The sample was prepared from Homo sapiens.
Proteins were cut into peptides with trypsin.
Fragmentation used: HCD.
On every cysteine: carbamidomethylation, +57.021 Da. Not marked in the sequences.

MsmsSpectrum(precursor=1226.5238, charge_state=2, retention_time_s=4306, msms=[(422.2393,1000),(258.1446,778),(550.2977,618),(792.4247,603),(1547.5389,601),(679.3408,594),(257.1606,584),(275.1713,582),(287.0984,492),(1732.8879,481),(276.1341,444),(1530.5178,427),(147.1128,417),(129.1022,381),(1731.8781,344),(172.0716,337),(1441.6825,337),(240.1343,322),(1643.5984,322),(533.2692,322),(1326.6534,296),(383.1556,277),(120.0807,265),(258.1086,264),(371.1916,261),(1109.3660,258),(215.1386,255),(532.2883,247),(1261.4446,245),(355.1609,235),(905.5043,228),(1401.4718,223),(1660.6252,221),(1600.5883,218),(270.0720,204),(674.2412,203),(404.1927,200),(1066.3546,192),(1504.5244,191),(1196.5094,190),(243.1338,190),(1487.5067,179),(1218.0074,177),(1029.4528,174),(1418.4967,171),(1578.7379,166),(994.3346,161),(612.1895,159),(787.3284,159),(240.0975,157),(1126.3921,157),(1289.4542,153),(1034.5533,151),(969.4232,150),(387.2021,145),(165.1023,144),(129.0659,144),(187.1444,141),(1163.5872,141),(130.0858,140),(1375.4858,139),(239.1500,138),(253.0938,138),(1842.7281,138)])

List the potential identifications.
(carb)-QDLDDDEHDYEEILEQFQK - 99%

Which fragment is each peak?
- 120.0807: imm F
- 129.1022: y1-18
- 130.0858: y1-17
- 147.1128: y1
- 172.0716: b1
- 215.1386: int EI-28
- 240.0975: int EQ-18
- 243.1338: int EI
- 253.0938: int HD
- 257.1606: y2-18
- 258.1086: int EQ
- 258.1446: y2-17
- 270.0720: b2-17
- 275.1713: y2
- 276.1341: int QF
- 287.0984: b2
- 371.1916: int LEQ
- 383.1556: b3-17
- 404.1927: int QFQ
- 422.2393: y3
- 532.2883: y4-18
- 533.2692: y4-17
- 550.2977: y4
- 679.3408: y5
- 792.4247: y6
- 905.5043: y7
- 969.4232: y15^2
- 994.3346: b8-17
- 1034.5533: y8
- 1109.3660: b9-17
- 1126.3921: b9
- 1163.5872: y9
- 1218.0074: precursor-17^2
- 1289.4542: b10
- 1326.6534: y10
- 1401.4718: b11-17
- 1418.4967: b11
- 1441.6825: y11
- 1530.5178: b12-17
- 1547.5389: b12
- 1578.7379: y12
- 1643.5984: b13-17
- 1660.6252: b13